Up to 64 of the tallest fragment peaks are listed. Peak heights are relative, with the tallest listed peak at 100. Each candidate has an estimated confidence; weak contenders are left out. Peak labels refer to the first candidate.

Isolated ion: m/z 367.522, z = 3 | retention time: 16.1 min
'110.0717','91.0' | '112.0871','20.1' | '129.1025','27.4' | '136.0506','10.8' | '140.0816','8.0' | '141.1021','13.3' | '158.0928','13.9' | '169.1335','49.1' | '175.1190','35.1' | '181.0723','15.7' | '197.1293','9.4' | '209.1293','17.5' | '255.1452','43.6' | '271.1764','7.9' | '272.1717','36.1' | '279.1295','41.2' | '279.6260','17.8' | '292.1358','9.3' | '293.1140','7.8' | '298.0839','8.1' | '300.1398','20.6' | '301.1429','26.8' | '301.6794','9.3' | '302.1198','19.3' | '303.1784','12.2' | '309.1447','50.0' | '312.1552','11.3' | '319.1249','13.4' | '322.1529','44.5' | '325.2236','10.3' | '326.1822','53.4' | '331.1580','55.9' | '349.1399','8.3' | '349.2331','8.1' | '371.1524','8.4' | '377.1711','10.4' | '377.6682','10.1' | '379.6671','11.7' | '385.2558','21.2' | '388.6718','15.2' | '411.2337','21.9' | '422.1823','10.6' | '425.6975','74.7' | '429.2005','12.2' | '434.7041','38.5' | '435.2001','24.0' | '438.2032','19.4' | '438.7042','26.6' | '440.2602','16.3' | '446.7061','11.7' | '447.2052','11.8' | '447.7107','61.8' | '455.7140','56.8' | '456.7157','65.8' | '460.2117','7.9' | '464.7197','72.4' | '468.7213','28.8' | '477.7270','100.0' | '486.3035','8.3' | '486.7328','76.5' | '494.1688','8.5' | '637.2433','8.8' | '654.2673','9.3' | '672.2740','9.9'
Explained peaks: 175.1190 y1 +R | 272.1717 y2 +P | 385.2558 y3 +L | 486.3035 y4 +T | 388.6718 y6^2+ +D[+37.9469]H | 438.2032 y7^2+ +V | 486.7328 y8^2+ +P | 325.2236 b3 +KPV | 158.0928 y1-NH3 | 255.1452 y2-NH3 | 303.1784 y5-H2O^2+ | 379.6671 y6-H2O^2+ | 429.2005 y7-H2O^2+ | 477.7270 y8-H2O^2+ | 209.1293 b2-NH3 | 110.0717 imm. H | 112.0871 imm. R-NH3
Ranking:
- KPVDHTLPR and a calcium ion in place of two protons (+37.947 Da), position not fixed by the fragments (confidence 0.90)

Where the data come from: The sample under study is from Arabidopsis thaliana. Recorded for this sample: material: immunoprecipitated protein; extract: immunoprecipitation, tryptic digest. The peptides come from proteins digested with trypsin. MS2 spectra: HCD, acquired on Q Exactive HF.